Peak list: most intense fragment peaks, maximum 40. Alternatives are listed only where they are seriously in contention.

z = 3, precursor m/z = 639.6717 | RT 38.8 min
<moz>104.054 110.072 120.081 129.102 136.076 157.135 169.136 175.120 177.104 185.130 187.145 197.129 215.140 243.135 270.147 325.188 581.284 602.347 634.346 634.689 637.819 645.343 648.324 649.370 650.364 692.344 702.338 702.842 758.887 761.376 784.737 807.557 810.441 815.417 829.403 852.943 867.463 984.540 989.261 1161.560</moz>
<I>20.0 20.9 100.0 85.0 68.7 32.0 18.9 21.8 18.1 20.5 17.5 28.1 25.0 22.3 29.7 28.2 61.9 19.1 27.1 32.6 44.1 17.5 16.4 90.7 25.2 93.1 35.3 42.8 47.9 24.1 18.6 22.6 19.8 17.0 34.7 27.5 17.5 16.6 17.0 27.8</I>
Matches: {"VSTLLELGAGFHPDFTGR": "90%"}
PTMs: none; Elemental formula: C87H133N23O26; Precursor error: +7.3 ppm; Bond coverage: 8 of 17; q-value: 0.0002
Peak assignments: immonium H (110.072), immonium F (120.081), y1 (175.120), b3-18 (270.147), y11^2+ (581.284), y12^2+ (637.819), y6 (692.344), y13^2+ (702.338), y13^2+ 13C (702.842), y14^2+ (758.887), y15^2+ (815.417), y7 (829.403), y11 (1161.560)

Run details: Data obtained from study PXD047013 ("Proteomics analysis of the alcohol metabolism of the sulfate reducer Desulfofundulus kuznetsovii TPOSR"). The sample was taken from Desulfofundulus sp. TPOSR. The study asks which enzymes a newly isolated thermophilic sulfate reducer uses to oxidise methanol, since its methyl transferase operon is incomplete. Cells were grown with sulfate and methanol, ethanol or lactate as electron donor, in medium with or without cobalt and vitamin B12, and whole-cell proteomes were compared by label-free quantification. The digestion used trypsin. Peptides were fragmented with HCD and the spectra were recorded on Orbitrap Exploris 480.